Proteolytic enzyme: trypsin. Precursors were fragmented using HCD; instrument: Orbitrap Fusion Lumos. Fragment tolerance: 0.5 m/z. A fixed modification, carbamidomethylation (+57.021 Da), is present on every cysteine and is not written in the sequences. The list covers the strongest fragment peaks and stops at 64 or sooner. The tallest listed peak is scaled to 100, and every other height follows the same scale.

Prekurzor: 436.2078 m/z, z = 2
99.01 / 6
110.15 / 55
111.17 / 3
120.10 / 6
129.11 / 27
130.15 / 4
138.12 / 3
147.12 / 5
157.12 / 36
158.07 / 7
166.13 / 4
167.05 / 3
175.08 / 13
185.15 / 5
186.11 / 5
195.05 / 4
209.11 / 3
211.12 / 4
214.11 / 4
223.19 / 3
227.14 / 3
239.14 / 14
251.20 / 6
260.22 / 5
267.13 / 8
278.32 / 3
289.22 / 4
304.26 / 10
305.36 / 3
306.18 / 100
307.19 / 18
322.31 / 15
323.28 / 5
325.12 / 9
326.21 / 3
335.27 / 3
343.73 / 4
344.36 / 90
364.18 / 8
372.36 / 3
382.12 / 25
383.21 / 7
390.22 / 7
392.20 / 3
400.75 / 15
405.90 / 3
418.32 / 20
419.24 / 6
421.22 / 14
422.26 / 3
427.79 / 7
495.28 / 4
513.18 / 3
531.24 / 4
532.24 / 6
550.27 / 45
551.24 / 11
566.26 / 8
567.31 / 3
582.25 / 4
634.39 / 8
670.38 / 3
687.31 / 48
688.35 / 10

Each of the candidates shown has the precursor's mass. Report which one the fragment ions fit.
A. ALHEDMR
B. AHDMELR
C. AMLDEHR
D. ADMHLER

Answer: A
b and y ions matched in the spectrum: 10 for A, 3 for B, 4 for C and 3 for D.

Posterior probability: 0.99
Peak annotations: 110.15 is imm H | 157.12 is a2 | 175.08 is y1 | 185.15 is b2 | 304.26 is b3-18 | 306.18 is y2 | 322.31 is b3 | 344.36 is y5(2+) | 400.75 is y6(2+) | 421.22 is y3 | 422.26 is y3 iso1 | 532.24 is y4-18 | 550.27 is y4 | 551.24 is y4 iso1 | 566.26 is b5 | 567.31 is b5 iso1 | 687.31 is y5 | 688.35 is y5 iso1